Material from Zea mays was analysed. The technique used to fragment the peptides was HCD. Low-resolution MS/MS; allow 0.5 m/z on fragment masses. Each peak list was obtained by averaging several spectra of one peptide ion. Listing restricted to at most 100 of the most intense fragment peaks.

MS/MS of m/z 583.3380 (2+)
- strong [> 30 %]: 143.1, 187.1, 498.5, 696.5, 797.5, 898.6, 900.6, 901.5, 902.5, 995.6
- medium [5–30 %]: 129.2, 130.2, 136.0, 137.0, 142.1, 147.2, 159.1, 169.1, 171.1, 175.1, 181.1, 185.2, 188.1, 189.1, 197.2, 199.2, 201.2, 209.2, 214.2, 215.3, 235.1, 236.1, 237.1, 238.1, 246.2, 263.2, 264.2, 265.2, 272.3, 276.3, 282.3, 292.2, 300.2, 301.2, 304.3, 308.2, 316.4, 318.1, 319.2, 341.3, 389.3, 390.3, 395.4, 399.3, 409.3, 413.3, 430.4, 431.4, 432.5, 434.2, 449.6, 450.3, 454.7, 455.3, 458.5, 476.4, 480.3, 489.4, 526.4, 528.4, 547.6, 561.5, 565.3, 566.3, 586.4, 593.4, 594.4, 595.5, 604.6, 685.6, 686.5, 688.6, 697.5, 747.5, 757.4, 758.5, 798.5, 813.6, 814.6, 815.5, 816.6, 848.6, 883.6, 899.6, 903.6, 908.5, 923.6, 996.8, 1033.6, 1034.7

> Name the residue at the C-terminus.
Arginine, R.

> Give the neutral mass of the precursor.
1164.661 Da. Working: subtract the proton mass 1.00728 from the m/z, then multiply by 2.

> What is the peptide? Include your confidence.
GLPTTIGHLTR
Confidence in the match: very high
Not ruled out: none in contention

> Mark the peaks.
m/z 143.1: a2
m/z 171.1: b2
m/z 175.1: y1
m/z 276.3: y2
m/z 341.3: a4
m/z 389.3: y3
m/z 399.3: y7++
m/z 498.5: y9++
m/z 526.4: y4
m/z 696.5: y6
m/z 697.5: y6 iso1
m/z 797.5: y7
m/z 798.5: y7 iso1
m/z 898.6: y8
m/z 899.6: y8 iso1
m/z 995.6: y9
m/z 996.8: y9 iso1

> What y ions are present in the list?
y1, y2, y3, y4, y6, y7, y8 and y9.

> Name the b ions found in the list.
b2.